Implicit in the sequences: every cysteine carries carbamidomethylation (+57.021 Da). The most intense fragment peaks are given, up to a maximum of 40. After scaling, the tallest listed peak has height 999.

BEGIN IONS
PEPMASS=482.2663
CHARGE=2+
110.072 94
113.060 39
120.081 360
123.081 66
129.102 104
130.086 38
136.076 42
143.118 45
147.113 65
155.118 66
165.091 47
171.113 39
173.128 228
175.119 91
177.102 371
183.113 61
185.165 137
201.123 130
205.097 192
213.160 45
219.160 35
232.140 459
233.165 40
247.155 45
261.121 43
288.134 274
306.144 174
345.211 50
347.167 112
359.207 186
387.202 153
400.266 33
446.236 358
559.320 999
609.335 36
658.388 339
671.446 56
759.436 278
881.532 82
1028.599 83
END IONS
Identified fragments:
- y1 +R, 175.12
- y2 +G, 232.14
- y3 +D, 347.17
- y4 +V, 446.24
- y5 +I, 559.32
- y6 +V, 658.39
- y7 +T, 759.44
- b2 +GF, 205.10
- b3 +T, 306.14
- b3-H2O, 288.13
- b4-H2O, 387.20
- a2, 177.10
- int(TV-CO), 173.13
- int(TV-H2O), 183.11
- int(VI-CO), 185.17
- int(TV), 201.12
- int(VI), 213.16
- imm. F, 120.08
Candidate peptides:
* GFTVIVDGR [0.99]
Modified residues: none
Calculated monoisotopic mass: 962.5185 Da
Mass error: -0.5 ppm
Bonds covered: 7 of 8
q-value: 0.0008
Protein: SEC14 domain and spectrin repeat-containing protein 1 (SESTD1, Q86VW0)
Measured neutral mass: 962.518 Da

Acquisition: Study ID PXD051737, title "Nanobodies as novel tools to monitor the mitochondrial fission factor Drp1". The sample was sourced from Homo sapiens. Experimental condition: strain: U2OS; material: cell lysate pull-down (bound fraction); extract: nanotrap immunoprecipitation. Peptides were produced with trypsin as the protease. These spectra were measured on Q Exactive HF. Fragments with a clear isotope pattern were recalculated as singly charged ions.